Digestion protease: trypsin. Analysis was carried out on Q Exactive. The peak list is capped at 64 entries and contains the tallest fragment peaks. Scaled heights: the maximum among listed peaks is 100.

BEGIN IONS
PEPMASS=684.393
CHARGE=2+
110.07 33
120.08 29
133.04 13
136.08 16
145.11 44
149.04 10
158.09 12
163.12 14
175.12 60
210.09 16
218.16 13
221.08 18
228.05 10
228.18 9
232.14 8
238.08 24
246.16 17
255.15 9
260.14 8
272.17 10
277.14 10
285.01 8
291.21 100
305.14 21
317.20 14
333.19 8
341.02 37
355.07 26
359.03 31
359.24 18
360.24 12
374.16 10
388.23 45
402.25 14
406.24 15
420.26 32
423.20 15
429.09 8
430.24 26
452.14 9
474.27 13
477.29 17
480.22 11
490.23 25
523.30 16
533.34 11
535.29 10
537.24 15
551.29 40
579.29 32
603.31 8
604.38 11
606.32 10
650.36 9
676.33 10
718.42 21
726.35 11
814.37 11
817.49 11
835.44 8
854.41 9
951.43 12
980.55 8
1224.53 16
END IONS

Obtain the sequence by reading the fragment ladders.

The precursor's neutral mass is 1366.771 Da, given m/z 684.393 and charge 2+.

Reading from the C-terminal end, the y series starts at water plus a proton (19.018):
y1 291.21: +272.19 = K(+144.10)
y2 420.26: +129.05 = E
y3 533.34: +113.08 = L/I
y4 604.38: +71.04 = A
y5 718.42: +114.04 = N
y6 817.49: +99.07 = V
y7 980.55: +163.06 = Y
Delta mass, final y ion to intact peptide (MH+): 387.23 = maybe R + S, after taking off the terminal +144.10; order not shown

In the b series, reading runs from the N-terminus and begins at a proton (1.007):
b1 246.16: +245.15 = T with the terminal +144.10
b2 317.20: +71.04 = A
b3 388.23: +71.03 = A
b4 551.29: +163.06 = Y
b5 650.36: +99.07 = V
b7 835.44: +185.08 = maybe A + N, or G + Q; order not shown
(MH+ - H2O) less the final b ion: 514.33 = a gap, not read here

The matching sequence is [+144.1021]-TAAYVNAIEK[+144.1021], which has a calculated mass of 1366.770 Da. The ladders do not distinguish L from I.

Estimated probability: 99%
Explained peaks: 291.21: y1; 420.26: y2; 533.34: y3; 604.38: y4; 718.42: y5; 817.49: y6; 980.55: y7; 246.16: b1; 317.20: b2; 388.23: b3; 551.29: b4; 650.36: b5; 835.44: b7; 402.25: y2-H2O; 218.16: a1; 360.24: a3; 523.30: a4; 136.08: imm(Y); 145.11: tag ion